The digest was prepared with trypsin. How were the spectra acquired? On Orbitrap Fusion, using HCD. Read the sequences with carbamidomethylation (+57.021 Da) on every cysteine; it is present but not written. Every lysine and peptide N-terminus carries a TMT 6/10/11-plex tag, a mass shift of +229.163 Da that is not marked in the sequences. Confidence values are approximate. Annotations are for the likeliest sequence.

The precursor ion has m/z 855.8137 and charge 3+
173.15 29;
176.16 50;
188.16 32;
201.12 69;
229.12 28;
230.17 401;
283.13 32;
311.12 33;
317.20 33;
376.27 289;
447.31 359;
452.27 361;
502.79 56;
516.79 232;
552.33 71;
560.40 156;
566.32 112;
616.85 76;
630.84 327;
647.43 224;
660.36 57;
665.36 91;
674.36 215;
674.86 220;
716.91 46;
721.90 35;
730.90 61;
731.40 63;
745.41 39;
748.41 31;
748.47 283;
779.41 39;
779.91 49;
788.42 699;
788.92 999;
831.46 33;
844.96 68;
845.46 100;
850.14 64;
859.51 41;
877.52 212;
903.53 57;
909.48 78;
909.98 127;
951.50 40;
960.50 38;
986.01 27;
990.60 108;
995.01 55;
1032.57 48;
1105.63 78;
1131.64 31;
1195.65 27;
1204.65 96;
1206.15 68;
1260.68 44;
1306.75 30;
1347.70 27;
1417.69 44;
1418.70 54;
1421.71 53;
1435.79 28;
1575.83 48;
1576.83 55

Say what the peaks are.
y1 at 376.27 | y2 at 447.31 | y3 at 560.40 | y4 at 647.43 | y5 at 748.47 | y6 at 877.52 | y7 at 990.60 | y8 at 1105.63 | y16^3+ at 731.40 | b1 at 317.20 | b5 at 903.53 | b5^2+ at 452.27 | b6 at 1032.57 | b6^2+ at 516.79 | b7 at 1131.64 | b7^2+ at 566.32 | b8 at 1260.68 | b8^2+ at 630.84 | b9^2+ at 674.36 | b10^2+ at 730.90 | b11 at 1575.83 | b11^2+ at 788.42 | b12^2+ at 844.96 | b13^2+ at 909.48 | y6-H2O at 859.51 | b9-H2O^2+ at 665.36 | b10-H2O^2+ at 721.90 | b11-H2O^2+ at 779.41 | b11-NH3^2+ at 779.91 | p-NH3^3+ at 850.14 | int. SL at 201.12 | int. EV at 229.12 | whole tag at 230.17 | b9^2+ M+1 at 674.86 | b11^2+ M+1 at 788.92 | b12^2+ M+1 at 845.46 | b13^2+ M+1 at 909.98 | b11 M+1 at 1576.83

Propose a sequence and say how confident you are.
{"SGKGDEVESLDIETSLAK": 0.99}